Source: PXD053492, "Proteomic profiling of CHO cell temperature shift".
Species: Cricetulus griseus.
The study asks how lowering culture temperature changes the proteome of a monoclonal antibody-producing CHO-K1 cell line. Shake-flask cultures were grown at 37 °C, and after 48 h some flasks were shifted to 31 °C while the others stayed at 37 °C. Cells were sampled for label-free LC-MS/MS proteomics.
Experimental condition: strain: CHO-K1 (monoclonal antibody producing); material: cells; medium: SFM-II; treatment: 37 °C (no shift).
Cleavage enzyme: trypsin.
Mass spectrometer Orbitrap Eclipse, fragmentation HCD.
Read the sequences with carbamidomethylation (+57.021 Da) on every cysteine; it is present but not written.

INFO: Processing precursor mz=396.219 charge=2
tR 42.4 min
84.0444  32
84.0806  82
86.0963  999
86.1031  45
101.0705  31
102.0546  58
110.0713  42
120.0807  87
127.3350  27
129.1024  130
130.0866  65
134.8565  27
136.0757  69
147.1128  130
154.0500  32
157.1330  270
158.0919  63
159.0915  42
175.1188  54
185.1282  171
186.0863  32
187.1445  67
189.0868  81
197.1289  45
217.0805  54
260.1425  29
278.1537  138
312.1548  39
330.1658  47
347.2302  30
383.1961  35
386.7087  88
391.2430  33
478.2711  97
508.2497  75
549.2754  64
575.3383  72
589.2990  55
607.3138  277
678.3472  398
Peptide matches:
* LAESIMK [secure]
Mods: none
Bond coverage: 6 of 6
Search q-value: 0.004
Termini: one end was not made by the enzyme
Order taken from the database: none
Fragment ions:
  84.0444 imm. E-18
  84.0806 imm. K-17
  86.0963 imm. L/I
  102.0546 imm. E
  129.1024 y1-18
  130.0866 y1-17
  147.1128 y1
  157.1330 a2
  185.1282 b2
  189.0868 int ES-28
  217.0805 int ES
  260.1425 y2-18
  278.1537 y2
  312.1548 int ESI-18
  330.1658 int ESI
  383.1961 b4-18
  391.2430 y3
  478.2711 y4
  589.2990 y5-18
  607.3138 y5
  678.3472 y6